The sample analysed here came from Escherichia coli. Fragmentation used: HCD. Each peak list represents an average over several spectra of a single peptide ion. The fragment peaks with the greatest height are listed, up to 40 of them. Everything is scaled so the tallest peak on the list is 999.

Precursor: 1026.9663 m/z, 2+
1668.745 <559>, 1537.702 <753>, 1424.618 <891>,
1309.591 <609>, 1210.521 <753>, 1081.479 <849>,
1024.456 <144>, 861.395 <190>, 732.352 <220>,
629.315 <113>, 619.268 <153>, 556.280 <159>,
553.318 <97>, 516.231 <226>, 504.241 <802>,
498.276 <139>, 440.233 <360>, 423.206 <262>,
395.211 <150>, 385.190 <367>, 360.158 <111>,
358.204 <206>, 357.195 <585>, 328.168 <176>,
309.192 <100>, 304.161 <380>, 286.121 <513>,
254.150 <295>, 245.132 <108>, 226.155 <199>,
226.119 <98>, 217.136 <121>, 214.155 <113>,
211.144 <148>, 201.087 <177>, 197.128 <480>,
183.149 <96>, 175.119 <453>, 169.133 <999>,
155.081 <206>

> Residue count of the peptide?
It has 18 residues.

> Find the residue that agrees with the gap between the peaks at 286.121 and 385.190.
Gap: 99.069 | Match: valine (V) | Residue mass: 99.068

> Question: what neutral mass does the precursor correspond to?
2051.918 Da, i.e. (m/z − 1.00728) × 2.

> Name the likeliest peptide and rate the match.
MGPVMLDVEGYELDAEER
Probability correct: 0.99

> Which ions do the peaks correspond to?
175.119: y(1)
304.161: y(2)
504.241: y(4)
619.268: y(5)
732.352: y(6)
861.395: y(7)
1024.456: y(8)
1081.479: y(9)
1210.521: y(10)
1309.591: y(11)
1424.618: y(12)
1537.702: y(13)
1668.745: y(14)
286.121: b(3)
385.190: b(4)
516.231: b(5)
629.315: b(6)
357.195: a(4)
155.081: GP internal
169.133: PV-CO internal
197.128: PV internal
201.087: AE internal
217.136: ML-CO internal
245.132: ML internal
254.150: GPV internal
328.168: PVM internal
360.158: MLD internal
556.280: PVMLD internal
358.204: a(4)+i

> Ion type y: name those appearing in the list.
y1, y2, y4, y5, y6, y7, y8, y9, y10, y11, y12, y13 and y14.